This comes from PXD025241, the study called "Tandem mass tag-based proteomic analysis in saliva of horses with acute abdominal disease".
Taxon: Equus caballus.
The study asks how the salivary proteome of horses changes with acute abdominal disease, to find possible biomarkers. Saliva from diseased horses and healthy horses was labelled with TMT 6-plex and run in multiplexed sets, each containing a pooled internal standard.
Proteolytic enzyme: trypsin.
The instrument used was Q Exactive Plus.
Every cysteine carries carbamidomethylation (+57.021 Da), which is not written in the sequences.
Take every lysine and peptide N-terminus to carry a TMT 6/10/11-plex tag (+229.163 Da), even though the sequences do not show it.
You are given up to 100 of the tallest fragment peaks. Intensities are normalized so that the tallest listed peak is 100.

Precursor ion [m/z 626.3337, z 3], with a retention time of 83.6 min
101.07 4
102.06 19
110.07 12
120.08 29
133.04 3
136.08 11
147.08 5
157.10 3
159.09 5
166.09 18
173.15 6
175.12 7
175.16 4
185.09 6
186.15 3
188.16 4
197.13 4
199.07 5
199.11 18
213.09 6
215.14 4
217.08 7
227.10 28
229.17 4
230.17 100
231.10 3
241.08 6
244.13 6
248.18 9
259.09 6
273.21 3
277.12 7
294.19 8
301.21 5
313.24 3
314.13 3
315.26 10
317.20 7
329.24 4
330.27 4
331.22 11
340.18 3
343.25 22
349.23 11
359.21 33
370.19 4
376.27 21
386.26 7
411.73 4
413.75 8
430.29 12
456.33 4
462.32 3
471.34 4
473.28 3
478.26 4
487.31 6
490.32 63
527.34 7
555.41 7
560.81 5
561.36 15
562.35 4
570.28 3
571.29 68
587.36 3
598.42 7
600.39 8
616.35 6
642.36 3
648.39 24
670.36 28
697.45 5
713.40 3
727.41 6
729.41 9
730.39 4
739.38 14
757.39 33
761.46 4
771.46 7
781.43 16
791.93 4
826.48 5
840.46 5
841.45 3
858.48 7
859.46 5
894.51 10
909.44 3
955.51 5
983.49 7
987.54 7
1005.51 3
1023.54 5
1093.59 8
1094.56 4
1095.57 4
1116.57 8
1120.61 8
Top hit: EPDVSPEIKEEF (confidence 0.45); alternatively EPDVSPELKEEF (confidence 0.45)
Peak labels under the best match:
Imm-E 102.06
Imm-F 120.08
y1 166.09
whole tag 230.17
y2-H2O 277.12
int SPE 314.13
a1 331.22
int PEI 340.18
b1 359.21
y7^2+ 560.81
b3 571.29
int EIK 600.39
int KEE 616.35
b4 670.36
int PEIK 697.45
b5-H2O 739.38
b5 757.39
y4 781.43
int PEIKE 826.48
y5 894.51
b7 983.49
y7 1120.61